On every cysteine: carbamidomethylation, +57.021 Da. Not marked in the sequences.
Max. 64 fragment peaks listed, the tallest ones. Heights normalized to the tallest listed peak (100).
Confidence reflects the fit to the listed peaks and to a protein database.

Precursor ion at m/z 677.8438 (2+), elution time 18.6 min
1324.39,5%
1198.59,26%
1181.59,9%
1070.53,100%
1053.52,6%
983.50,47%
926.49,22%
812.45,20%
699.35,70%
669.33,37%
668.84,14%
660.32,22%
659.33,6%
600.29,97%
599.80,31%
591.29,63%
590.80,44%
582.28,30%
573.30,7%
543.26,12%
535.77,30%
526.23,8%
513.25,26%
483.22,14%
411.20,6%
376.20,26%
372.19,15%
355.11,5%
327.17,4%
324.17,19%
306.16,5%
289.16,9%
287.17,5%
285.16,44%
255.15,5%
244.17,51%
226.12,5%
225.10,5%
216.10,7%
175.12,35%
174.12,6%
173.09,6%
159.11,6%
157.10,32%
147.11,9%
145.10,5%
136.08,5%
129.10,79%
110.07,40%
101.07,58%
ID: GVQSGNLVSHSNR
Conf.: almost certain, 99%
Modified residues: none
Elemental formula: C54H91N21O20
Theoretical neutral mass: 1353.6749 Da
Share of listed intensity explained: 86%
Bond coverage: 11 of 12
From protein: Large ribosomal subunit protein bL28 (rpmB, A0A3G8M5M3)
Protein positions: 11-23
Precursor neutral mass: 1353.673 Da
Order not fixed by the main ion series: G1-V2
Peak identities: y1 at 175.12, y2 at 289.16, y3 at 376.20, y4 at 513.25, y5 at 600.29, y6 at 699.35, y7 at 812.45, y8 at 926.49, y9 at 983.50, y10 at 1070.53, y10(2+) at 535.77, y11 at 1198.59, y11(2+) at 599.80, b2 at 157.10, b3 at 285.16, b4 at 372.19, b6 at 543.26, b12(2+) at 590.80, y5-H2O at 582.28, y10-NH3 at 1053.52, y11-NH3 at 1181.59, y11-NH3(2+) at 591.29, b5-H2O at 411.20, b6-NH3 at 526.23, a2 at 129.10, precursor-H2O(2+) at 668.84, precursor-NH3(2+) at 669.33, int. QS at 216.10, int. SH at 225.10, int. VSH-H2O at 306.16, int. VSH at 324.17, Q immonium at 101.07, H immonium at 110.07

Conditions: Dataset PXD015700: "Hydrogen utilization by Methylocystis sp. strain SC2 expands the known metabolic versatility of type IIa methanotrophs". The specimen is from Methylocystis hydrogenophila. Sample conditions: strain: SC2; material: cells. Digest: trypsin. What were the spectra measured on? Q Exactive.